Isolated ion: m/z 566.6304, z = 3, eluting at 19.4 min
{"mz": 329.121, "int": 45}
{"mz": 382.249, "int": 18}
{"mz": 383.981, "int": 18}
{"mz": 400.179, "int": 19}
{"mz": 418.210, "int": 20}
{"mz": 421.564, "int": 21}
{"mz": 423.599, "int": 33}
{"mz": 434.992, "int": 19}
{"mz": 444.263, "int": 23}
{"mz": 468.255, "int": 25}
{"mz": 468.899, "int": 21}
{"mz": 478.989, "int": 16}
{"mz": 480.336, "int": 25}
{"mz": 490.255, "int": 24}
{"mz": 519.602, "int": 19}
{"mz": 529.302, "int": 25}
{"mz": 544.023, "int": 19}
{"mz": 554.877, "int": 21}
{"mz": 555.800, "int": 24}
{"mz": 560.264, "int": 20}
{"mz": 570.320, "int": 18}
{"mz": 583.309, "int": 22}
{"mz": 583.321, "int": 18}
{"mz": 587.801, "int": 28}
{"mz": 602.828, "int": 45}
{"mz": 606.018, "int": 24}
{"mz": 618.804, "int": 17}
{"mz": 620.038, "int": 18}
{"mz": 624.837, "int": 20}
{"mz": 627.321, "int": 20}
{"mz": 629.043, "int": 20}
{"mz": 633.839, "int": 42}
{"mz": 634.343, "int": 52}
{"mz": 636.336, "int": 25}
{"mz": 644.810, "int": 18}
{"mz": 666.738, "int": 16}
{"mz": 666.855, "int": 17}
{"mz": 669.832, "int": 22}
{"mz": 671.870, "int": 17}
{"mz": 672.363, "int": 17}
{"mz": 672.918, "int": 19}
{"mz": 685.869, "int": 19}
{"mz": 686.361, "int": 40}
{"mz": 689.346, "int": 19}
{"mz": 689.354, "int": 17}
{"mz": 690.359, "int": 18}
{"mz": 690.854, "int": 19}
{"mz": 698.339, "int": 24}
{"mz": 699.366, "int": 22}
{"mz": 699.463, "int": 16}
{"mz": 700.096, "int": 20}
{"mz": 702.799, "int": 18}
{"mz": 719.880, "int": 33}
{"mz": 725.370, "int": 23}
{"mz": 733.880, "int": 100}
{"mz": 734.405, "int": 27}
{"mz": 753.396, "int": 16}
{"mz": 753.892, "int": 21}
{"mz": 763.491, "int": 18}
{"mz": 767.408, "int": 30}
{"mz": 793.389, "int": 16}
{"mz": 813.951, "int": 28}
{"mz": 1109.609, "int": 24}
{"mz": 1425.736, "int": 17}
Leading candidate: HKAVLTIDETGTEAAAA
Conf.: fairly confident
Next best: n/a
PTMs: none
Formula: C72H120N20O27
Theoretical neutral mass: 1696.8632 Da
Intensity explained: 20%
Bonds covered: 4 of 16
Fragment ions: b7(2+) = 382.249, b11(2+) = 583.309, b12-H2O(2+) = 624.837, b12(2+) = 633.839, b12(2+)+i = 634.343, b13-H2O(2+) = 689.354, b14-NH3(2+) = 725.370, b14(2+) = 733.880, b7 = 763.491

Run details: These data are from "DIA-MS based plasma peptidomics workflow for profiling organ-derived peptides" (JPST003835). The analysed material came from Mus musculus. Experimental condition: material: liver; extract: endogenous peptide extract. Enzyme: none (no digestion step). The experiment used timsTOF HT as its mass spectrometer.